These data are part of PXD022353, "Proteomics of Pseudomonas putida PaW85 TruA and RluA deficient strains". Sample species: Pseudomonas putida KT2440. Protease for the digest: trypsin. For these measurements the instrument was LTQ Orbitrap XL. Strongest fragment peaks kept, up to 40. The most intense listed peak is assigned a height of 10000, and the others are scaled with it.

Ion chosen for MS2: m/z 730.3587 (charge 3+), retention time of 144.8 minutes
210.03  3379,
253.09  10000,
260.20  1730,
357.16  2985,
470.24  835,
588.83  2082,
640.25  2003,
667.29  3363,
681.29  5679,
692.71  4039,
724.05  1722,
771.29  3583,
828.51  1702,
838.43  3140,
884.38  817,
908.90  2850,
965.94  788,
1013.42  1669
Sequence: HDVQC[Carbamidomethyl]MIEGPGHVPMQLIK
Match confidence: 90%
PTMs: carbamidomethylation on C5 | Molecular formula: C94H153N27O27S3 | Matched intensity: 67% | Bond coverage: 8 of 18 | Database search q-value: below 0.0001 | Organism: Pseudomonas putida | Measured neutral mass: 2188.054 Da | Residues the ladder does not order: H1-D2, V3-C5, G9-H12, V13-Q16, I18-K19
Fragment matches: 260.20 = y2 | 828.51 = y7 | 588.83 = y11++ | 253.09 = b2 | 640.25 = b5 | 771.29 = b6 | 884.38 = b7 | 1013.42 = b8 | 681.29 = b12++ | 908.90 = b16++ | 357.16 = internal-PMQ